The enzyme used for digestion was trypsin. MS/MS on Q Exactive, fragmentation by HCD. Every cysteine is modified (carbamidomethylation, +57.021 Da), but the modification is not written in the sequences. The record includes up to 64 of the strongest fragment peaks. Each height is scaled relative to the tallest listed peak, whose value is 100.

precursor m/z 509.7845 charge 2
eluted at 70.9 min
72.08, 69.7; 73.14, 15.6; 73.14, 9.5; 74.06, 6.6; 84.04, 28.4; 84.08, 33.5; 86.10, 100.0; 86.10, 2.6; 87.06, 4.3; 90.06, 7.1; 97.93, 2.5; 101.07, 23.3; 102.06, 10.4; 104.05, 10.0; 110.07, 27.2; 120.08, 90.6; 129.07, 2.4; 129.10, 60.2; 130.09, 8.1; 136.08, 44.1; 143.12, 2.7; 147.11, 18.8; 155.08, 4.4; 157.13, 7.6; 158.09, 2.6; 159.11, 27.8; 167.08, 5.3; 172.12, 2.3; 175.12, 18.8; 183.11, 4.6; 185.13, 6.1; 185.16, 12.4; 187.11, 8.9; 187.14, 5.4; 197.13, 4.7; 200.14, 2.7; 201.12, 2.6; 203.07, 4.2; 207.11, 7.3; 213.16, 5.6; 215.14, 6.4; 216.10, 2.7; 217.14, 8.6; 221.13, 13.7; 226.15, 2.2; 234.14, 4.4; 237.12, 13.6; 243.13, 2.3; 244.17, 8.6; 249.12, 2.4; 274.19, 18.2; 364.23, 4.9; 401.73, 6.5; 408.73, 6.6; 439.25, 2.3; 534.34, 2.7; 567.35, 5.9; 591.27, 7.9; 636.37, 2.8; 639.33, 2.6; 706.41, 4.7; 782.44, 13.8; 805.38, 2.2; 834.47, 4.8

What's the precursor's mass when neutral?
(m/z − 1.00728) × 2 = 1017.554 Da.

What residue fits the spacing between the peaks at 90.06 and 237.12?
It works out to 147.06, which fits phenylalanine (F) (residue mass 147.07).

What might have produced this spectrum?
KPVELSQFA, 0.95

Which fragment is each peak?
| m/z | ion |
|---|---|
| 86.10 | immonium L/I |
| 120.08 | immonium F |
| 72.08 | immonium V |
| 84.08 | immonium K-NH3 |
| 84.04 | immonium E-H2O |
| 101.07 | immonium Q |
| 782.44 | b7 |
| 237.12 | y2 |
| 102.06 | immonium E |
| 90.06 | y1 |
| 567.35 | b5 |
| 636.37 | b6-H2O |
| 439.25 | int(PVEL) |
| 226.15 | b2 |